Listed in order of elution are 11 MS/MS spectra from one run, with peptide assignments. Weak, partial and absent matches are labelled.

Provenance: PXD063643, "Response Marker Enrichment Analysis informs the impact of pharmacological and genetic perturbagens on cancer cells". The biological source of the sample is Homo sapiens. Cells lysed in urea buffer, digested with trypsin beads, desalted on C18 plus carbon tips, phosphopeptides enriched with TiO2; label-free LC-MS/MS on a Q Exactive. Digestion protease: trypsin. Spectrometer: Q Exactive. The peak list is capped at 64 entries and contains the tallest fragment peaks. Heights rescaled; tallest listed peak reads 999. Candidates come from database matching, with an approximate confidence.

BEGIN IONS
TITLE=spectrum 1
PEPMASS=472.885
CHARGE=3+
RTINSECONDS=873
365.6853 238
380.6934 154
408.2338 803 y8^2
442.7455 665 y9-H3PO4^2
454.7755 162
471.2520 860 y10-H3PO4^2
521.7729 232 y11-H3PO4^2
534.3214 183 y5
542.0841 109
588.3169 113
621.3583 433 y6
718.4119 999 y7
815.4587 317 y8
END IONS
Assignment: EFTGS[+79.9663]PPSSATKK (0.99)
Chemical formula: C58H94N15O24P; Theoretical neutral mass: 1415.6334 Da; Share of listed intensity explained: 85%; Precursor neutral mass: 1415.633 Da

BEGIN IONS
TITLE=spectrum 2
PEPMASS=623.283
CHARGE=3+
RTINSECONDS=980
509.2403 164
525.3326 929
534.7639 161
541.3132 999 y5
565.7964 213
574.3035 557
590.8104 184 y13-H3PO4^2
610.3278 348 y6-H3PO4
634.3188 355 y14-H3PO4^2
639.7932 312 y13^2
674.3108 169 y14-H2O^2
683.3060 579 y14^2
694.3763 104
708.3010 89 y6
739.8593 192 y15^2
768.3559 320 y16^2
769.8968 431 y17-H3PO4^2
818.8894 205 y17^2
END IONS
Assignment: AC[+57.0215]TGLSGPGSGSKS[+79.9663]PPATR (0.85)
Chemical formula: C72H123N24O30PS; Theoretical neutral mass: 1866.8295 Da; Share of listed intensity explained: 66%; Precursor neutral mass: 1866.827 Da

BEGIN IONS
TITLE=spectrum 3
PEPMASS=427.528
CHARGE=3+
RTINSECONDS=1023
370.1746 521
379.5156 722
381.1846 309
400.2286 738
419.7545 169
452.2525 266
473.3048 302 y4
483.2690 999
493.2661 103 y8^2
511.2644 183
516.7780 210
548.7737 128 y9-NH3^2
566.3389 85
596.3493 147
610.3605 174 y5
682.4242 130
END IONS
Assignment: S[+79.9663]QEM[+15.9949]VHLVNK (0.90)
Chemical formula: C50H86N15O20PS; Theoretical neutral mass: 1279.5632 Da; Share of listed intensity explained: 14%; Precursor neutral mass: 1279.562 Da

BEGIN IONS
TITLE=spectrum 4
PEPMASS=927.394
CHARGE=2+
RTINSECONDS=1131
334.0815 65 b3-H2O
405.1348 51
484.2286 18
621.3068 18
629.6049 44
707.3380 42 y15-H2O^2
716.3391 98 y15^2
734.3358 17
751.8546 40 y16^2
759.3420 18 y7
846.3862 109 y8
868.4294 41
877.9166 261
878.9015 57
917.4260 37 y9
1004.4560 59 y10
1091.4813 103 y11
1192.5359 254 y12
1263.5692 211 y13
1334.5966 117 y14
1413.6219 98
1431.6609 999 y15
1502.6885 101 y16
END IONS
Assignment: S[+79.9663]PSAPAATSSASSSTSSYK (0.95)
Chemical formula: C72H117N20O35P; Theoretical neutral mass: 1852.7728 Da; Share of listed intensity explained: 79%; Precursor neutral mass: 1852.773 Da

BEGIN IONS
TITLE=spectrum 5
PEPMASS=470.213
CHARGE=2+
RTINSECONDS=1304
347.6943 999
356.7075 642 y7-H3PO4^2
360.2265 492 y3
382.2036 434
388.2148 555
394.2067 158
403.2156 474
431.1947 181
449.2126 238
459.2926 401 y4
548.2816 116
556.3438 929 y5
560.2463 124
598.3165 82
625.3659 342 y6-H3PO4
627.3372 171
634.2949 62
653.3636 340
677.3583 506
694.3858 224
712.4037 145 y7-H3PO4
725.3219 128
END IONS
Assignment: [+42.0106]-SSS[+79.9663]PVNVK (0.90)
Chemical formula: C36H63N10O17P; Theoretical neutral mass: 938.4110 Da; Share of listed intensity explained: 38%; Precursor neutral mass: 938.411 Da

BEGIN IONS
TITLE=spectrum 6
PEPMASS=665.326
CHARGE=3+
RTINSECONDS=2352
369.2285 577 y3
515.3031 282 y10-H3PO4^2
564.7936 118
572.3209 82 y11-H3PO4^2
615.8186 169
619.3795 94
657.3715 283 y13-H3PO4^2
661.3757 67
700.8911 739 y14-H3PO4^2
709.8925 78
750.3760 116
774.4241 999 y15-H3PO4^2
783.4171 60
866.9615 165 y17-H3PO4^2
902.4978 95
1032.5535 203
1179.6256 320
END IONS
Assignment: YGQFSGLNPGGRPIT[+79.9663]PPR (0.90)
Chemical formula: C86H133N26O27P; Theoretical neutral mass: 1992.9571 Da; Share of listed intensity explained: 70%; Precursor neutral mass: 1992.956 Da

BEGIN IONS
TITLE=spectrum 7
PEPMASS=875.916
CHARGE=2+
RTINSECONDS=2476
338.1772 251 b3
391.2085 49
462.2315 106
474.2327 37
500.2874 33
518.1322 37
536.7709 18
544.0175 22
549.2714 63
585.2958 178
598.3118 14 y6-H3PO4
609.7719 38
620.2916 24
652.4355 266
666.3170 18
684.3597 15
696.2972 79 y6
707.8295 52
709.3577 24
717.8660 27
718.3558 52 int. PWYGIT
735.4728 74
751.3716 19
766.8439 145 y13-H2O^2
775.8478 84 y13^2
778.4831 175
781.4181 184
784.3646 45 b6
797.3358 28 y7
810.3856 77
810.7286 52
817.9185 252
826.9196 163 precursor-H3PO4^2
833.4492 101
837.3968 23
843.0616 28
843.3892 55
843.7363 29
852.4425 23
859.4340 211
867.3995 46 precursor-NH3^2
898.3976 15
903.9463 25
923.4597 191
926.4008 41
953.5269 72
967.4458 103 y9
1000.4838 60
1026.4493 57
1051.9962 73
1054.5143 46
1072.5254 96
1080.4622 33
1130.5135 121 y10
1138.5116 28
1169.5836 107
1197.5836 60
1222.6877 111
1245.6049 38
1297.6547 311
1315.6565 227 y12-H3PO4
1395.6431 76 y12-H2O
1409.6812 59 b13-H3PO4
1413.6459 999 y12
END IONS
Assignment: SLHPWYGITPTSS[+79.9663]PK (0.70) or SLHPWYGITPTS[+79.9663]SPK (0.20) or SLHPWYGITPT[+79.9663]SSPK (0.05)
Localization is not certain.
Precursor neutral mass: 1749.817 Da

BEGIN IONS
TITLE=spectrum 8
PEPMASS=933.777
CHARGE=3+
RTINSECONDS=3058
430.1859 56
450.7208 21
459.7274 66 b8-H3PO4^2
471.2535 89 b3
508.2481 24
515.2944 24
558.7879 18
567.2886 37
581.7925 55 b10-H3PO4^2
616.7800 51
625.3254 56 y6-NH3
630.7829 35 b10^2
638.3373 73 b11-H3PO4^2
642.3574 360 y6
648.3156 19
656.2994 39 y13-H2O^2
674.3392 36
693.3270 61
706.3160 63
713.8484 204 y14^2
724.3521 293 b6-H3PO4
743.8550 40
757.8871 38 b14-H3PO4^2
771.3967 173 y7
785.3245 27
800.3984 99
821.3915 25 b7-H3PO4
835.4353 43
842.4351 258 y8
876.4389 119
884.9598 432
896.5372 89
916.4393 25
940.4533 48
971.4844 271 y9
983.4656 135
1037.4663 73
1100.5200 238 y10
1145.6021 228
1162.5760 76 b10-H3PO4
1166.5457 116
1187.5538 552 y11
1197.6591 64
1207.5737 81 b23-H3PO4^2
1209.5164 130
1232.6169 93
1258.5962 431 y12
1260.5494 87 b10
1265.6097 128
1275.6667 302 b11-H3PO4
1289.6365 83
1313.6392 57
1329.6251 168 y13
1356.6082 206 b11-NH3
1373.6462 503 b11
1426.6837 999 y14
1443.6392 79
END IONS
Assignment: WQRPSS[+79.9663]PPPFLPAASEEAEPAEGLR (0.75) or WQRPS[+79.9663]SPPPFLPAASEEAEPAEGLR (0.20)
Localization is not certain.
Precursor neutral mass: 2798.309 Da

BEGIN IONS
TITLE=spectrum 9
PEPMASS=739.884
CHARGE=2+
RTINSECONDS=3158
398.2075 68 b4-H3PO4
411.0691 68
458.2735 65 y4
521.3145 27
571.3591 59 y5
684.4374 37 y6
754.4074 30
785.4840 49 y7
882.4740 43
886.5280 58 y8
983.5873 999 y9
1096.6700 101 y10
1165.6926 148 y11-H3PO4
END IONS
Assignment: SQS[+79.9663]LPTTLLSPVR (0.75) or S[+79.9663]QSLPTTLLSPVR (0.20)
Localization is not certain.
Precursor neutral mass: 1477.753 Da

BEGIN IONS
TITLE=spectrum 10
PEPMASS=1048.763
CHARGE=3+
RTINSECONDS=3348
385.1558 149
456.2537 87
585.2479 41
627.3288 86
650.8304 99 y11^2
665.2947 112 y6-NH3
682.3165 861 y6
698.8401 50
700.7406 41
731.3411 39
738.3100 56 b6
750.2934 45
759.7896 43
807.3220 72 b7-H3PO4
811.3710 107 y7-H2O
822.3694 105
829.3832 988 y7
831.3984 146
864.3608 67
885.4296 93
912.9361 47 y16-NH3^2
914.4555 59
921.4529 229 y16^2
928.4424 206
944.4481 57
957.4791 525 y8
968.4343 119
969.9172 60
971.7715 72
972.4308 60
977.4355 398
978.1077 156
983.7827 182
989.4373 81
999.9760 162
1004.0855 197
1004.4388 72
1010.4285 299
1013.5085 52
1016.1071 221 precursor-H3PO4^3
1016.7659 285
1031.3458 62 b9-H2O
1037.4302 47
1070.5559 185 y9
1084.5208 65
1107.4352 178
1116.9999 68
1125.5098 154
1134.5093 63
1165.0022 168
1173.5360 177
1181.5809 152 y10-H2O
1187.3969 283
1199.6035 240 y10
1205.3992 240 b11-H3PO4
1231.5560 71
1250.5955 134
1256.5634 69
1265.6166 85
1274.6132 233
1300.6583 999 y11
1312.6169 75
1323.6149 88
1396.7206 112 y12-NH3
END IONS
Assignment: DTYSDRS[+79.9663]GSSS[+79.9663]PDSEITELKFPSINHD (0.25) or DTYSDRS[+79.9663]GS[+79.9663]SSPDSEITELKFPSINHD (0.20) or DTYS[+79.9663]DRSGSSS[+79.9663]PDSEITELKFPSINHD (0.10) or DTYS[+79.9663]DRSGS[+79.9663]SSPDSEITELKFPSINHD (0.05)
Localization is not certain.
Precursor neutral mass: 3143.267 Da

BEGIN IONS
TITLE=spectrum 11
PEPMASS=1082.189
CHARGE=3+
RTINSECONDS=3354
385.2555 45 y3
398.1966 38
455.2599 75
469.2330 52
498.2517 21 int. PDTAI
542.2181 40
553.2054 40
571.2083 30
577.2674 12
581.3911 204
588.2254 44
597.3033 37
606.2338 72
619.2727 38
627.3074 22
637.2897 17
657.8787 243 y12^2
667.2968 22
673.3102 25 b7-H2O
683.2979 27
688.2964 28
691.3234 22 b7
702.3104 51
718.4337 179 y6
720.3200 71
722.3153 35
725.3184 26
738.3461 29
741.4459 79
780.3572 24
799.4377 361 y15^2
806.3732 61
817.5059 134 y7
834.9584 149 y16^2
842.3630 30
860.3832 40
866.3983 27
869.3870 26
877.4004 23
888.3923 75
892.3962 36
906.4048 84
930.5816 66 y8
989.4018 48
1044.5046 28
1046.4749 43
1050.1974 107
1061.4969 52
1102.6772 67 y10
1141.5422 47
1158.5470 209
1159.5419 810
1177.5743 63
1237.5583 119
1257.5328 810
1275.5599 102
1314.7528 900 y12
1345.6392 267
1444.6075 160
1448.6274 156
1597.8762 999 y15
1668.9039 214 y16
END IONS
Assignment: SSSSQTLTQFDS[+79.9663]NIAPADPDTAIVHPVPIR (0.45) or SSSSQTLT[+79.9663]QFDSNIAPADPDTAIVHPVPIR (0.25) or S[+79.9663]SSSQTLTQFDSNIAPADPDTAIVHPVPIR (0.05)
Localization is not certain.
Precursor neutral mass: 3243.545 Da